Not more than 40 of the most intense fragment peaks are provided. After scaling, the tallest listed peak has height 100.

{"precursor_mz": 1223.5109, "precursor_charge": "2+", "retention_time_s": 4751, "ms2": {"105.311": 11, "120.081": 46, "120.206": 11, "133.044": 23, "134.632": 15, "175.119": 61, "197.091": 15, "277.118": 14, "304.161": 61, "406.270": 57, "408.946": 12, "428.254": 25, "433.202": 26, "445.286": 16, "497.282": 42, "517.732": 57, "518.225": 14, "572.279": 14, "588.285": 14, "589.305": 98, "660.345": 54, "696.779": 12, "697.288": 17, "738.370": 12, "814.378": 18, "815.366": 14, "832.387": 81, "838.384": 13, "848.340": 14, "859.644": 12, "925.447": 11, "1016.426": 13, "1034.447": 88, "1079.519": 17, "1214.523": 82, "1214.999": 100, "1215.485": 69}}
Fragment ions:
y1 +R	175.119
y2 +E	304.161
y3 +E	433.202
y4 +R	589.305
y6 +QD	832.387
y8 +SD	1034.447
y11^2 +NED	696.779
y14^2 +SSE	848.340
b2 +[Myristoyl]-GC[Carbamidomethyl]	428.254
b3 +C[Carbamidomethyl]	588.285
b5 +YS	838.384
y4-NH3	572.279
y6-H2O	814.378
y6-NH3	815.366
y8-H2O	1016.426
precursor-H2O^2	1214.523
precursor-NH3^2	1214.999
imm. C(cam)	133.044
y11^2 isotope	697.288
Plausible peptides:
- [Myristoyl]-GC[Carbamidomethyl]C[Carbamidomethyl]YSSENEDSDQDREER (90%)
PTMs: myristoylation on the N-terminus, carbamidomethylation on C2 and carbamidomethylation on C3
Molecular formula: C97H152N28O42S2
Intensity explained: 61%
Bond coverage: 11 of 17
From protein: Ragulator complex protein LAMTOR1 (LAMTOR1, Q6IAA8)
Organism: Homo sapiens
Neutral mass: 2445.007 Da
Residues the ladder does not order: G1-C2, S6-E7, N8-D10, S11-D12, Q13-D14

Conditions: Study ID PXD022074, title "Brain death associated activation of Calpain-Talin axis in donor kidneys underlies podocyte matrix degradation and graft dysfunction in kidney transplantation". The sample comes from Homo sapiens. Conditions of this sample: run type: fraction series; material: kidney cortex biopsy, pooled; fraction: gel slice 22. The peptides come from proteins digested with trypsin. Measured on Q Exactive HF.